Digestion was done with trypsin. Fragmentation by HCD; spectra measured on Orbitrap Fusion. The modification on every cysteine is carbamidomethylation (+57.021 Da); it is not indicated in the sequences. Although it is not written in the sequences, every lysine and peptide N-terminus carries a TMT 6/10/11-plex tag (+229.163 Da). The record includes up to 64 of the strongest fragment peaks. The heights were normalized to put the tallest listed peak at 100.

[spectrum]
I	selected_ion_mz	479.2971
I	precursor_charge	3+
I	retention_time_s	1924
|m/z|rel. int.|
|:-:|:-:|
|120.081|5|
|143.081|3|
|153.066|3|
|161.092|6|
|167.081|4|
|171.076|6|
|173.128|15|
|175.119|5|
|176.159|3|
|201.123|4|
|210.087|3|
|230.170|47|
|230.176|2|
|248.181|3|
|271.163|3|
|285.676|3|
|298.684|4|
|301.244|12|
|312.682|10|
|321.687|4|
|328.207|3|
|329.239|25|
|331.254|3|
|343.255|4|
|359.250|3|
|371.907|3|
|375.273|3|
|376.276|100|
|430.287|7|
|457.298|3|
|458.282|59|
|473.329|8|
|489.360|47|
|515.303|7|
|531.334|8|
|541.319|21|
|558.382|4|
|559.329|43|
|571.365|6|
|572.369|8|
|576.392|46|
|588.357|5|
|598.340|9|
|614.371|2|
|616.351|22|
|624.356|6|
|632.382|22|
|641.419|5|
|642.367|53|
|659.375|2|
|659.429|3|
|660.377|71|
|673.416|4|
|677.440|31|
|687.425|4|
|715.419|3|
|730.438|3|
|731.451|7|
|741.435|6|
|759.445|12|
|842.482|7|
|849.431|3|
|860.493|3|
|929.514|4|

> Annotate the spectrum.
* 376.276 = y1
* 489.360 = y2
* 576.392 = y3
* 677.440 = y4
* 329.239 = b1
* 458.282 = b2
* 559.329 = b3
* 660.377 = b4
* 759.445 = b5
* 860.493 = b6
* 359.250 = y1-NH3
* 558.382 = y3-H2O
* 659.429 = y4-H2O
* 541.319 = b3-H2O
* 642.367 = b4-H2O
* 741.435 = b5-H2O
* 842.482 = b6-H2O
* 929.514 = b7-H2O
* 301.244 = a1
* 430.287 = a2
* 531.334 = a3
* 632.382 = a4
* 731.451 = a5
* 173.128 = int TV-CO
* 201.123 = int TV
* 230.170 = tag ion

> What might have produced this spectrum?
VETTVTSLK, confident

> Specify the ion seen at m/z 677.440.
At m/z 677.440: y4, corresponding to the last 4 residues (TSLK), charge 1+.

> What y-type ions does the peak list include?
y1, y2, y3 and y4.

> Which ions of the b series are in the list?
b1, b2, b3, b4, b5 and b6.

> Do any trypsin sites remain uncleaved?
It has none.